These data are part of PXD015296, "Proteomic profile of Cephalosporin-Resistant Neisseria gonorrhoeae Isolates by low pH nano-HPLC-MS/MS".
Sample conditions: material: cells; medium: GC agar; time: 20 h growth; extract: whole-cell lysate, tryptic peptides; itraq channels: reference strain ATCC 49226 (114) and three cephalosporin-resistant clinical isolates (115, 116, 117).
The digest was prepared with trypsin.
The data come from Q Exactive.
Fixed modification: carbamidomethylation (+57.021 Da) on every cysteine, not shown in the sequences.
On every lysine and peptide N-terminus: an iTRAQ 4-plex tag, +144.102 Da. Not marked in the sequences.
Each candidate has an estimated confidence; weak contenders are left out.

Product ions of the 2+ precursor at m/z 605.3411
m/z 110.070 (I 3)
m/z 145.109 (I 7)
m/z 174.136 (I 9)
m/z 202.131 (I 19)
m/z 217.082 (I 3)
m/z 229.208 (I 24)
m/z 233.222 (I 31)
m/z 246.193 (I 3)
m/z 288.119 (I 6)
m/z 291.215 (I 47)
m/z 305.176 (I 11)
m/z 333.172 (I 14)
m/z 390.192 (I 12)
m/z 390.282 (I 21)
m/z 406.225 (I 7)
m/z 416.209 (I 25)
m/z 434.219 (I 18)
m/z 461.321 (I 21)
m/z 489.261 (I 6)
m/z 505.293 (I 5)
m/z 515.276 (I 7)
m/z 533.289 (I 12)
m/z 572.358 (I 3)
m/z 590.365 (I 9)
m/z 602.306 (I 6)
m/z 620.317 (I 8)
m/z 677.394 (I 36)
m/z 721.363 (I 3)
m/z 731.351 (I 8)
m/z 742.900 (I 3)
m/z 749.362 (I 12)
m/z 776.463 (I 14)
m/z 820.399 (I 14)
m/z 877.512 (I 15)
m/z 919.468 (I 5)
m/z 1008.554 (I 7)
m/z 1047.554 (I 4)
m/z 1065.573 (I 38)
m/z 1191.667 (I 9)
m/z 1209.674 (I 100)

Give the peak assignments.
1209.67: prec, 291.22: y1, 677.39: y5, 416.21: b3-H2O, 390.28: y2, 461.32: y3, 202.13: b1, 434.22: b3, 877.51: y7, 776.46: y6, 333.17: b2, 820.40: b7, 749.36: b6, 533.29: b4, 305.18: a2, 174.14: a1, 590.37: y4, 731.35: b6-H2O, 620.32: b5, 515.28: b4-H2O, 406.23: a3, 1008.55: y8, 145.11: whole tag, 602.31: b5-H2O, 288.12: int(SEA), 505.29: a4, 919.47: b8, 217.08: int(SE), 572.36: y4-H2O, 721.36: a6

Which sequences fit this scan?
1. GMTVSEAVK, probability 0.99

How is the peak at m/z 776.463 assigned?
m/z 776.463 is y6: the last 6 residues (VSEAVK), charge 1+.

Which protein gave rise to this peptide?
Carboxy-terminal-processing protease (ctpA, A0AAQ1DYJ2), residues 150 to 158 (not unique: other genes encoding it, 1).